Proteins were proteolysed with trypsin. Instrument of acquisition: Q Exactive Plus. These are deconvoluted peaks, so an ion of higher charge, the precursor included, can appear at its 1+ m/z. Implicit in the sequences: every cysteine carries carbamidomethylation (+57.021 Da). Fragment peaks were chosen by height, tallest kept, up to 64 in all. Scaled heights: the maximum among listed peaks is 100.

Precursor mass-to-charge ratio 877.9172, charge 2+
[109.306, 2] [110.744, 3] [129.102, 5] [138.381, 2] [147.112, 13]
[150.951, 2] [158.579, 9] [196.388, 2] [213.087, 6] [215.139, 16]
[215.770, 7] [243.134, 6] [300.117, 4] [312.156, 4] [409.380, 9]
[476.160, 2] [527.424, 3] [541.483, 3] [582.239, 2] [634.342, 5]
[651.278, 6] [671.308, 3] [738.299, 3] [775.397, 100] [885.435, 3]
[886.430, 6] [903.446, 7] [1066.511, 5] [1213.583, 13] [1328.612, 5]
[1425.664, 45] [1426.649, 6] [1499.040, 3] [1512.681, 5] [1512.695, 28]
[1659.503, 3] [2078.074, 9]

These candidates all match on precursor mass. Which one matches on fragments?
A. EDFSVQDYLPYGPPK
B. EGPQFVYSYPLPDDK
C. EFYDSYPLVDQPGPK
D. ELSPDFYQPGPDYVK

D, peptide ELSPDFYQPGPDYVK. Totals of matched b and y ions: 1 for A, 1 for B, 1 for C and 9 for D.

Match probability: 0.99
Fragment ions: y1-H2O at 129.10, y1 at 147.11, internal PD at 213.09, a2 at 215.14, b2 at 243.13, internal SPD at 300.12, b3-H2O at 312.16, internal PDFYQ at 651.28, b6-H2O at 671.31, y7 at 775.40, y8-NH3 at 886.43, y8 at 903.45, y9 at 1066.51, y10 at 1213.58, y11 at 1328.61, y12 at 1425.66, y13 at 1512.70